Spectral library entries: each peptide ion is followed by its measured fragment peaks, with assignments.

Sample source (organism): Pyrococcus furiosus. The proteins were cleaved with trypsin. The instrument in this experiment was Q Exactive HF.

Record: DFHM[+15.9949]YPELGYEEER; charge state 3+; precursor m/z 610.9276
BEGIN PEAKS
- 110.072 : 15.1 (imm(H))
- 115.087 : 5.3
- 119.049 : 5.4
- 126.872 : 4.7
- 129.102 : 18.7
- 132.155 : 5.1
- 136.076 : 100.0 (imm(Y))
- 145.787 : 4.8
- 147.113 : 9.2
- 155.081 : 18.8
- 158.092 : 11.6 (y1-NH3+)
- 159.076 : 8.7
- 171.112 : 6.5 (internal LG)
- 175.119 : 60.8 (y1+)
- 185.165 : 12.5
- 193.097 : 21.4
- 199.141 : 21.7
- 206.749 : 74.2
- 213.160 : 5.6
- 215.139 : 7.8
- 222.557 : 4.9
- 226.117 : 5.4
- 227.103 : 20.7 (internal PE)
- 243.137 : 8.0
- 245.077 : 6.5
- 266.113 : 5.9
- 269.125 : 5.3
- 270.243 : 5.0
- 285.011 : 5.5
- 297.170 : 5.2
- 304.160 : 35.4 (y2+)
- 341.634 : 10.9
- 343.124 : 5.1
- 353.106 : 6.3
- 355.070 : 10.0
- 356.070 : 32.8
- 371.119 : 8.1
- 400.159 : 43.0 (b3+)
- 433.204 : 23.0 (y3+)
- 438.199 : 6.8
- 459.267 : 37.7
- 483.198 : 7.7 (b4-CH4SO+)
- 484.200 : 9.1
- 503.134 : 6.2
- 544.235 : 7.3 (y4-H2O+)
- 547.197 : 38.3 (b4+)
- 562.245 : 47.2 (y4+)
- 572.351 : 44.3
- 573.346 : 6.0
- 655.382 : 10.0
- 710.252 : 37.1 (b5+)
- 711.266 : 6.5
- 719.384 : 20.2
- 725.308 : 25.8 (y5+)
- 782.330 : 96.7 (y6+)
- 804.327 : 6.5
- 871.487 : 8.3
- 895.408 : 22.4 (y7+)
- 903.424 : 6.6
- 936.360 : 9.8 (b7+)
- 968.555 : 7.8
- 977.533 : 10.6
- 999.065 : 6.2
END PEAKS
Estimated confidence: very high

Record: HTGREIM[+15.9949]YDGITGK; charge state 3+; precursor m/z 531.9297
BEGIN PEAKS
- 110.072 : 79.9 (imm(H))
- 116.071 : 5.3
- 129.103 : 37.9 (y1-H2O+)
- 130.087 : 17.3 (y1-NH3+)
- 136.076 : 24.9 (imm(Y))
- 147.113 : 6.9 (y1+)
- 169.740 : 3.8
- 175.119 : 17.0
- 204.135 : 20.3 (y2+)
- 205.455 : 100.0
- 206.707 : 22.7
- 257.148 : 8.1
- 285.146 : 5.3
- 303.581 : 7.9
- 304.163 : 21.0
- 305.178 : 16.3 (y3+)
- 389.202 : 5.0
- 407.382 : 5.2
- 421.201 : 3.9 (b7++)
- 475.297 : 5.4 (y5+)
- 556.766 : 4.3
- 588.760 : 14.6 (b10++)
- 606.323 : 5.2
- 677.332 : 12.8 (b6-NH3+)
- 678.336 : 14.4 (y12++)
- 696.867 : 4.8
- 697.361 : 5.5
- 777.403 : 4.9 (b7-CH4SO+)
END PEAKS
Estimated confidence: very high

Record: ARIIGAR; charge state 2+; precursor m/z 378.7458
BEGIN PEAKS
- 112.087 : 11.8 (imm(R-NH3))
- 114.066 : 10.2
- 114.418 : 4.8
- 115.086 : 21.7
- 116.071 : 12.3
- 129.102 : 19.3
- 136.076 : 12.1
- 141.103 : 5.2
- 158.092 : 26.5 (y1-NH3+)
- 175.119 : 73.9 (y1+)
- 199.180 : 21.5
- 211.119 : 100.0 (b2-NH3+)
- 213.663 : 8.4
- 215.114 : 5.0
- 224.311 : 5.1
- 226.155 : 5.7
- 228.146 : 25.6 (b2+)
- 241.867 : 5.1
- 286.149 : 7.0 (y3-NH3+)
- 303.177 : 35.1 (y3+)
- 303.534 : 18.3
- 324.202 : 18.2 (b3-NH3+)
- 334.714 : 23.7 (y6-NH3++)
- 341.227 : 6.4 (b3+)
- 360.880 : 6.7
- 367.980 : 5.8
- 369.738 : 7.0 (precursor-H2O++)
- 397.712 : 6.6
- 398.210 : 10.0
- 406.722 : 51.5
- 416.260 : 52.5 (y4+)
- 454.268 : 39.6
- 454.757 : 12.0
- 462.270 : 22.3
- 463.263 : 80.2
- 497.323 : 6.9
- 511.334 : 19.5 (b5+)
- 512.321 : 6.0 (y5-NH3+)
- 529.345 : 60.1 (y5+)
- 539.330 : 6.7
- 554.382 : 24.9
- 582.372 : 23.0 (b6+)
- 600.388 : 20.5
- 668.418 : 14.0 (y6-NH3+)
- 735.695 : 11.3
END PEAKS
Estimated confidence: very high

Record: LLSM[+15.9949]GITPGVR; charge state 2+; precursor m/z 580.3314
BEGIN PEAKS
- 110.072 : 9.3
- 120.081 : 25.5
- 129.103 : 8.8
- 130.087 : 3.4
- 134.994 : 3.5
- 143.104 : 15.1
- 153.066 : 14.5
- 154.050 : 16.5
- 170.198 : 4.2
- 171.090 : 15.4
- 175.119 : 27.1 (y1+)
- 181.061 : 4.5
- 189.087 : 5.4
- 199.139 : 59.9
- 200.039 : 5.8
- 201.123 : 4.1
- 202.577 : 3.1
- 205.442 : 100.0
- 207.114 : 5.8
- 210.026 : 5.3
- 216.122 : 7.1
- 217.082 : 11.3
- 220.073 : 4.0
- 227.175 : 16.1 (b2+)
- 235.088 : 19.8
- 240.099 : 4.1
- 245.121 : 3.5
- 250.082 : 3.7
- 268.092 : 16.8
- 283.770 : 3.8
- 286.104 : 18.0
- 291.974 : 5.8
- 302.991 : 3.6
- 337.113 : 5.5
- 352.687 : 4.0
- 355.126 : 16.5
- 373.136 : 6.2
- 377.187 : 5.1
- 385.965 : 16.1
- 403.975 : 8.5
- 405.186 : 4.1
- 411.237 : 6.4 (y4-NH3+)
- 428.262 : 27.6 (y4+)
- 435.244 : 6.4
- 499.302 : 4.3
- 529.310 : 36.9 (y5+)
- 535.268 : 9.3
- 622.298 : 43.3
- 642.392 : 4.8 (y6+)
- 669.419 : 4.2
- 672.426 : 3.9
- 699.416 : 49.0 (y7+)
- 700.410 : 6.1
- 769.366 : 34.2
- 778.497 : 4.2
- 856.401 : 27.1
- 857.392 : 7.5
- 869.487 : 32.2 (y9-CH4SO+)
- 907.408 : 4.9
- 933.484 : 15.1 (y9+)
END PEAKS
Estimated confidence: very high